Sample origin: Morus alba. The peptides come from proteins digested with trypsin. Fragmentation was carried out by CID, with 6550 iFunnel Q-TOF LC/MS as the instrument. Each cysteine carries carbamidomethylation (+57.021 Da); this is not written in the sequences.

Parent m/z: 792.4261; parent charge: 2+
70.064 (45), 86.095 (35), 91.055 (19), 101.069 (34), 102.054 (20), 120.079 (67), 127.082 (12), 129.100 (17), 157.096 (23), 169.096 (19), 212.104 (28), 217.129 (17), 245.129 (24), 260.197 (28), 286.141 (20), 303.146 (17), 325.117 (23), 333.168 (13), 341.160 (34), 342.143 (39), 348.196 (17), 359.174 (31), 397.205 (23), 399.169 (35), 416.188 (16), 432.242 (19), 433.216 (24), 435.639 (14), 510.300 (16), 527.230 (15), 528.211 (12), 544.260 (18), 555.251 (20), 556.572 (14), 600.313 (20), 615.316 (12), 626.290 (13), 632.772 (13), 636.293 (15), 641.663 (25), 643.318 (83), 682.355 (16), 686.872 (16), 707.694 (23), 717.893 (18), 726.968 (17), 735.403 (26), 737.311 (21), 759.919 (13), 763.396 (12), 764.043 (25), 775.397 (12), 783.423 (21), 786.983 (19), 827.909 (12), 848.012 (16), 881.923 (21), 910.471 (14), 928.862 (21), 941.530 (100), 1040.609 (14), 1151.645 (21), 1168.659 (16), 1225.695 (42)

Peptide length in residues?
It contains 15 residues.

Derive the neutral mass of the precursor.
1582.838 Da [(m/z − 1.00728) × 2].

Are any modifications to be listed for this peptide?
Modifications to report: none.

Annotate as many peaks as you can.
260.20 is y2 +LK | 432.24 is y4 +GD | 941.53 is y9 | 1040.61 is y10 +V | 1168.66 is y11 +Q | 1225.70 is y12 +G | 686.87 is y13++ +F | 735.40 is y14++ +P | 212.10 is b2 +NP | 359.17 is b3 +F | 416.19 is b4 +G | 544.26 is b5 +Q | 643.32 is b6 +V | 910.47 is b9 +PAV | 1151.65 is y11-NH3 | 341.16 is b3-H2O | 342.14 is b3-NH3 | 399.17 is b4-NH3 | 527.23 is b5-NH3 | 626.29 is b6-NH3 | 783.42 is prec-H2O++ | 169.10 is int PA | 245.13 is int PF | 286.14 is int IGD | 397.21 is int PAVE | 70.06 is immonium P | 86.10 is immonium L/I | 102.05 is immonium E | 120.08 is immonium F

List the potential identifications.
NPFGQVPAVEIGDLK
ID confidence: high

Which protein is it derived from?
glutathione transferase (L484_009076, W9QLQ7, Morus notabilis), residues 50 to 64.